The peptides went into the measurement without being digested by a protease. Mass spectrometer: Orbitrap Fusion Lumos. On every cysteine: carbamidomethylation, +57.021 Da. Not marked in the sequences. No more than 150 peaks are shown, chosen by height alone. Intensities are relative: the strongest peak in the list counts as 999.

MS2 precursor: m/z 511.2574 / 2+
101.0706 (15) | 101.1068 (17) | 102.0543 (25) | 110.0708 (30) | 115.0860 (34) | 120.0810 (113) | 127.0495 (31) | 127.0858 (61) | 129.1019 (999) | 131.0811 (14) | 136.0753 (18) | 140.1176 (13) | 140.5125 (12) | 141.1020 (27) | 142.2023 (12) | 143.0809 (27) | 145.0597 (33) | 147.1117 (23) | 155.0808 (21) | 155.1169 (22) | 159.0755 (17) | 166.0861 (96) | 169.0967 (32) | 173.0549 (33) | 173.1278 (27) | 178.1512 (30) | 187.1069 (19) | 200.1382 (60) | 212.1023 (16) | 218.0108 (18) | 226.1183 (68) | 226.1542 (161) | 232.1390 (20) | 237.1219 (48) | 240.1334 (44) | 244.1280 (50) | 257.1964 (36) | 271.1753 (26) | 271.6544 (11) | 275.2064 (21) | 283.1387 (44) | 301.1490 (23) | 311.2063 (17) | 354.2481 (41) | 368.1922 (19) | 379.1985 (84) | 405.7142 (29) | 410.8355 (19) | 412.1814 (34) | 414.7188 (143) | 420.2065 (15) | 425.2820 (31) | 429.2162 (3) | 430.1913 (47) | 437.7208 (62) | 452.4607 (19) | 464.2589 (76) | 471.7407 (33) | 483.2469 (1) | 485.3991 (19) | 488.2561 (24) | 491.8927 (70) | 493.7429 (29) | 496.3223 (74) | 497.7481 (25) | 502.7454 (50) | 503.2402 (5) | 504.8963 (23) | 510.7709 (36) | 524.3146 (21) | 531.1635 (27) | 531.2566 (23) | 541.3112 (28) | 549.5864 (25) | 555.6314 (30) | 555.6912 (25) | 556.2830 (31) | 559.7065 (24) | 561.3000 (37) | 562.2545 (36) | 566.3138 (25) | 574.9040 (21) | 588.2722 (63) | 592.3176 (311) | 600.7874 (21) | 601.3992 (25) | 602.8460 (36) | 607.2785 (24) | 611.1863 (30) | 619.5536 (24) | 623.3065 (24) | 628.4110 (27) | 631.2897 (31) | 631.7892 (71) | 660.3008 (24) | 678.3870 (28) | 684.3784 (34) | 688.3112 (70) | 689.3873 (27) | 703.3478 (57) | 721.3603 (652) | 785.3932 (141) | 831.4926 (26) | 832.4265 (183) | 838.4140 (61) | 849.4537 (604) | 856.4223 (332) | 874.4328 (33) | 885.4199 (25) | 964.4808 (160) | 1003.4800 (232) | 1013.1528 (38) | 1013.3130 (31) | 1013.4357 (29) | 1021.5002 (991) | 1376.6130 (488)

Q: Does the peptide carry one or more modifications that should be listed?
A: No, none.

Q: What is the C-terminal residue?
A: F = phenylalanine.

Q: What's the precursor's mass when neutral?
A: Applying (m/z − 1.00728) × 2 yields 1020.500 Da.

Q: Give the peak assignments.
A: 166.0861 (y1); 237.1219 (y2); 464.2589 (y4); 592.3176 (y5); 721.3603 (y6); 849.4537 (y7); 964.4808 (y8); 173.0549 (b2); 301.1490 (b3); 430.1913 (b4); 785.3932 (b7); 856.4223 (b8); 703.3478 (y6-18); 832.4265 (y7-17); 283.1387 (b3-18); 412.1814 (b4-18); 838.4140 (b8-18); 420.2065 (b8-17^2+); 145.0597 (a2); 502.7454 (p-17^2+); 1021.5002 (p); 101.0706 (Q immonium); 101.1068 (K immonium); 102.0543 (E immonium); 120.0810 (F immonium)

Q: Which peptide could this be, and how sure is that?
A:
1. GDKEQRAAF (confidence 99%)

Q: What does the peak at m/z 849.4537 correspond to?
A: Ion y7 is the peak at m/z 849.4537: the last 7 residues (KEQRAAF), charge 1+.